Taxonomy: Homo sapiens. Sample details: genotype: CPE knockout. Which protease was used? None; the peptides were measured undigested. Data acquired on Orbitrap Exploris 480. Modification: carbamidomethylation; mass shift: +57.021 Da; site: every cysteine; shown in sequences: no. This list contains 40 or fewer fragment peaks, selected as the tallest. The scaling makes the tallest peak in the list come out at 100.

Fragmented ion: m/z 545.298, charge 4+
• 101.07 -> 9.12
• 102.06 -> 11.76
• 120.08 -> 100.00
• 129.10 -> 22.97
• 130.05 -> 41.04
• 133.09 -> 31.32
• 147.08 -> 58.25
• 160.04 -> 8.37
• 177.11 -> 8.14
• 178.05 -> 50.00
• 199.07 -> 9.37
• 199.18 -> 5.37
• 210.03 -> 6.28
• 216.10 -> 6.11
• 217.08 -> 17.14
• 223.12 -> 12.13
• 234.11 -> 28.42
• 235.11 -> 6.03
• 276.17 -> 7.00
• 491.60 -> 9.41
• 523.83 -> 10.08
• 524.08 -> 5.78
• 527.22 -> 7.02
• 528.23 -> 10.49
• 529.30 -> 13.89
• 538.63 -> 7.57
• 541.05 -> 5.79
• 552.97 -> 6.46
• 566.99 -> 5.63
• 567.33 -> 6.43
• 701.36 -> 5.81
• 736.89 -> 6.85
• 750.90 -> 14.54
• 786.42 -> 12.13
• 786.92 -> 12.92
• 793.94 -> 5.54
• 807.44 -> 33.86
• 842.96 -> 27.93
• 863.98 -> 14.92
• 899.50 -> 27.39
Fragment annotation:
Imm-F	120.08
y1	147.08
y1-NH3	130.05
b14²⁺	807.44
y2	234.11
b16²⁺	899.50
y2-NH3	217.08
b15²⁺	863.98
b13²⁺	750.90
Imm-E	102.06
Imm-Q	101.07
b14³⁺	538.63
b2	276.17
y2-H2O	216.10
internal-FS	235.11
b12²⁺	701.36
Proposed peptide: FKDLGEEHFKGLVLIAFSQ
Estimated probability: 90%
Close rivals: none
Bond coverage: 8 of 18
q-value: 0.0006
Protein: Albumin (ALB, P02769)
Protein positions: 35-53
Precursor neutral mass: 2177.163 Da
Stretches of unproven order: F1-K2, D3-L12